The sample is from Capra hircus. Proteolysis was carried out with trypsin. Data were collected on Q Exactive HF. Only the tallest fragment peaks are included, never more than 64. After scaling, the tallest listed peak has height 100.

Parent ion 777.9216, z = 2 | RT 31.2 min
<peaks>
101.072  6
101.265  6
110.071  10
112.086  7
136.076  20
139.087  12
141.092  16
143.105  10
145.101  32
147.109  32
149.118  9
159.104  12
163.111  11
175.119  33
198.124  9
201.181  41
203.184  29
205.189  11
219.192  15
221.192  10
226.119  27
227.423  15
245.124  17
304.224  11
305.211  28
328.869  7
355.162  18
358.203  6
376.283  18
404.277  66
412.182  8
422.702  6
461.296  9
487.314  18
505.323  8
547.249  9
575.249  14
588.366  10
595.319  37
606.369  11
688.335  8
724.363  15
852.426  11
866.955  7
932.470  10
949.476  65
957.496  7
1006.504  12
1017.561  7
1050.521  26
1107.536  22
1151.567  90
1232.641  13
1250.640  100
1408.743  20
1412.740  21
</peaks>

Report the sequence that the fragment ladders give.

The precursor ion (m/z 777.9216, charge 2+) has a neutral mass of 1553.829 Da.

From a start of water plus a proton (19.018), the y ions read from the C-terminal end:
y1 175.119: +156.101 = R
y? 595.319: +420.200 = a gap, left open
y? 724.363: +129.044 = E
y? 852.426: +128.063 = Q
y? 949.476: +97.050 = P
y? 1050.521: +101.045 = T
y? 1151.567: +101.046 = T
MH+ minus the last y ion: 403.27 = V with the terminal +304.21

b ions in order from the N-terminus, measured from a proton (1.007):
b1 404.277: +403.270 = V with the terminal +304.21
b2 505.323: +101.046 = T
b3 606.369: +101.046 = T
b? 1017.561: +411.192 = a gap, left open

From b 1017.561, y 595.319 and the neutral mass: 57.04 = G
From b 1017.561, y 175.119 and the neutral mass: 363.16 = a gap, left open

So far the sequence reads [+304.2054]-VTTPQEG[363.16 Da]R, with masses in place of the unread parts.

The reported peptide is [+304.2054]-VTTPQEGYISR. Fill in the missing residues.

363.16 = YIS (calculated 363.179)
The whole peptide comes to 1553.836 Da, against 1553.829 measured.

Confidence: 99%
Fragment matches:
* 1151.567 = y10
* 404.277 = b1
* 949.476 = y8
* 595.319 = y5
* 175.119 = y1
* 305.211 = tag ion
* 226.119 = internal-PQ
* 1050.521 = y9
* 136.076 = immonium Y
* 355.162 = internal-PQE
* 376.283 = a1
* 487.314 = b2-H2O
* 245.124 = y2-NH3
* 724.363 = y6
* 575.249 = internal-PQEGY
* 852.426 = y7
* 606.369 = b3
* 588.366 = b3-H2O
* 198.124 = internal-PQ-CO
* 505.323 = b2
* 412.182 = internal-PQEG
* 1017.561 = b7
* 112.086 = immonium R-NH3
* 358.203 = y3-NH3